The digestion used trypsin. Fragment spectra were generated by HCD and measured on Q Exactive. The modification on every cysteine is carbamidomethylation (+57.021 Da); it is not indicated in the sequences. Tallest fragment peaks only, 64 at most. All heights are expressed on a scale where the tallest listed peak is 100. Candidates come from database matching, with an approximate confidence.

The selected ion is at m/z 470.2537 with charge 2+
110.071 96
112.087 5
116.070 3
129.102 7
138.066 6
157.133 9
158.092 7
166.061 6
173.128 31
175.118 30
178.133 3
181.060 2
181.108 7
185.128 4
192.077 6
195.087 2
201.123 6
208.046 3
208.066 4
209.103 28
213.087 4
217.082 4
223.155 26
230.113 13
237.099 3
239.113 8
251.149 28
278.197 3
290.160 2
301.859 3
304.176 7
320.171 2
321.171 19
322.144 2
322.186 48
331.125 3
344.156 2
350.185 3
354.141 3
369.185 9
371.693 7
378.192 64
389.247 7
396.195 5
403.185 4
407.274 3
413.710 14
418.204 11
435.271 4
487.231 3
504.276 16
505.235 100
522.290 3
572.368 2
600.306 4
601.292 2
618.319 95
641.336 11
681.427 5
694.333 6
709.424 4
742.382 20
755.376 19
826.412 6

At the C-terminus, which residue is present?
Arginine, i.e. R.

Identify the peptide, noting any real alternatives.
#1 IAHLSGGER 0.99

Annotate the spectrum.
175.118 [y1+ +R] | 418.204 [y4+ +GGE] | 505.235 [y5+ +S] | 618.319 [y6+ +L] | 755.376 [y7+ +H] | 378.192 [y7++] | 826.412 [y8+ +A] | 413.710 [y8++] | 185.128 [b2+ +IA] | 322.186 [b3+ +H] | 435.271 [b4+ +L] | 158.092 [y1-NH3+] | 344.156 [y3-NH3+] | 600.306 [y6-H2O+] | 601.292 [y6-NH3+] | 369.185 [y7-H2O++] | 304.176 [b3-H2O+] | 157.133 [a2+] | 407.274 [a4+] | 173.128 [int(LS-CO)] | 181.108 [int(AH-CO)] | 201.123 [int(LS)] | 209.103 [int(AH)] | 223.155 [int(HL-CO)] | 251.149 [int(HL)] | 331.125 [int(SGGE)] | 110.071 [immonium H] | 112.087 [immonium R-NH3]